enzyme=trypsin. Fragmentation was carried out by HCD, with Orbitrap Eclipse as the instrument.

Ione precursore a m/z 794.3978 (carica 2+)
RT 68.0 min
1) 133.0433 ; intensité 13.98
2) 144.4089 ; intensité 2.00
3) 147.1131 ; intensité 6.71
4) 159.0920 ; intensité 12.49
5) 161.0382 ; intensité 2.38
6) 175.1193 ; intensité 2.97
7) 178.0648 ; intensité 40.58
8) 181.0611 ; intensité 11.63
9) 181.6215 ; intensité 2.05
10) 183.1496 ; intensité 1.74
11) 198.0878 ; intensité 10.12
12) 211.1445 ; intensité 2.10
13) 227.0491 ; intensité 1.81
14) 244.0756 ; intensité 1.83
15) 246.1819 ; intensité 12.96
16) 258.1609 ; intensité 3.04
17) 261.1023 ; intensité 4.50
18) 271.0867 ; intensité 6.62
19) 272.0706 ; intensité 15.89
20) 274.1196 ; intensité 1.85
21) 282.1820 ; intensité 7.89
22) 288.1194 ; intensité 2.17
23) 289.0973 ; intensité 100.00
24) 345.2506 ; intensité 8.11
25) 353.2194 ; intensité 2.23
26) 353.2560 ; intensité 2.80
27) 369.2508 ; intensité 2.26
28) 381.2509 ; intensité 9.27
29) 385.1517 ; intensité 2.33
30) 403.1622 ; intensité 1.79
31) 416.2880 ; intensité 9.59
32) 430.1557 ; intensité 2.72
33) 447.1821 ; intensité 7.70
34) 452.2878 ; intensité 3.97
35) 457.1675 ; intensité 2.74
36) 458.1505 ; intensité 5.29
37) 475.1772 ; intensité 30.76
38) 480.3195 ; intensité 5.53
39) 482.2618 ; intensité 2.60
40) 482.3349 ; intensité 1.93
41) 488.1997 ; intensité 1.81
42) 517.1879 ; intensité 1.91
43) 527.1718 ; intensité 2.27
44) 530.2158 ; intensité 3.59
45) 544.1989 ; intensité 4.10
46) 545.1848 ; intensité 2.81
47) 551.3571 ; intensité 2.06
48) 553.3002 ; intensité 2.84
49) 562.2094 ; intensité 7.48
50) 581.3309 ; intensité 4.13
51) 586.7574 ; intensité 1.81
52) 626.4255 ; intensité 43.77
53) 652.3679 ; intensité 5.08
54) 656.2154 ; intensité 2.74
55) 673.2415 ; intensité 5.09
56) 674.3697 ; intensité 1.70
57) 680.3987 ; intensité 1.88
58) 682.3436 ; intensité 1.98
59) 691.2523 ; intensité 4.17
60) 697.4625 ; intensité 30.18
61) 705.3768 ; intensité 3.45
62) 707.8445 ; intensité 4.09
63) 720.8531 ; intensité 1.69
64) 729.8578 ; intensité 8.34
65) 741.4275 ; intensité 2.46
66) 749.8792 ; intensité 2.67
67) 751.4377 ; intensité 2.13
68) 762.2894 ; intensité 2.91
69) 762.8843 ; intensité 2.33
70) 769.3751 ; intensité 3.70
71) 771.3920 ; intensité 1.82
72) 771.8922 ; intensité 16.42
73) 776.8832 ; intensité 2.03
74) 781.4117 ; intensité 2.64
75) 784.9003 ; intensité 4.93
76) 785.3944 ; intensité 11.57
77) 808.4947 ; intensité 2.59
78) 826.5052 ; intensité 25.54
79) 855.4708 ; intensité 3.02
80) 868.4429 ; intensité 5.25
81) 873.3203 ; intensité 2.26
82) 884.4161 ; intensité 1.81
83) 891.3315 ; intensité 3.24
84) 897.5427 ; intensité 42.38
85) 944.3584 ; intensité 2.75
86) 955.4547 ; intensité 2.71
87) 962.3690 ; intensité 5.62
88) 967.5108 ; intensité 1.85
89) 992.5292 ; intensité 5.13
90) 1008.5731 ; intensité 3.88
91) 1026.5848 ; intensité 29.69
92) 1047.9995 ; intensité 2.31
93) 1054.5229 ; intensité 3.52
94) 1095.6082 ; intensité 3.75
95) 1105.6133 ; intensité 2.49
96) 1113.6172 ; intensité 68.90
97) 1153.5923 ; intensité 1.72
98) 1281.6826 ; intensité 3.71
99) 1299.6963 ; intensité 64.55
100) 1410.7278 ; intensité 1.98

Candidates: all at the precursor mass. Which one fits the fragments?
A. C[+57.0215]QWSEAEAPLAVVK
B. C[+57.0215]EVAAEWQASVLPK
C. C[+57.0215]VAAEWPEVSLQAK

A. The counts of b and y ions that match are 18 for A, 1 for B and 1 for C.

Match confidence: confident
What each peak is: 133.04 [a1]; 147.11 [y1]; 159.09 [immonium W]; 183.15 [int. PL-CO]; 211.14 [int. PL]; 246.18 [y2]; 261.10 [a2]; 271.09 [b2-H2O]; 272.07 [b2-NH3]; 274.12 [int. WS]; 282.18 [int. APL]; 288.12 [int. SEA]; 289.10 [b2]; 345.25 [y3]; 353.22 [int. APLA]; 381.25 [int. PLAV]; 385.15 [int. WSE-H2O]; 403.16 [int. WSE]; 416.29 [y4]; 447.18 [a3]; 457.17 [b3-H2O]; 458.15 [b3-NH3]; 475.18 [b3]; 480.32 [int. PLAVV]; 544.20 [b4-H2O]; 545.18 [b4-NH3]; 562.21 [b4]; 626.43 [y6]; 673.24 [b5-H2O]; 691.25 [b5]; 697.46 [y7]; 705.38 [y13-H2O++]; 762.29 [b6]; 785.39 [precursor-H2O++]; 808.49 [y8-H2O]; 826.51 [y8]; 873.32 [b7-H2O]; 891.33 [b7]; 897.54 [y9]; 944.36 [b8-H2O]; 962.37 [b8]; 1008.57 [y10-H2O]; 1026.58 [y10]; 1095.61 [y11-H2O]; 1113.62 [y11]; 1281.68 [y12-H2O]; 1299.70 [y12]; 1410.73 [y13-NH3]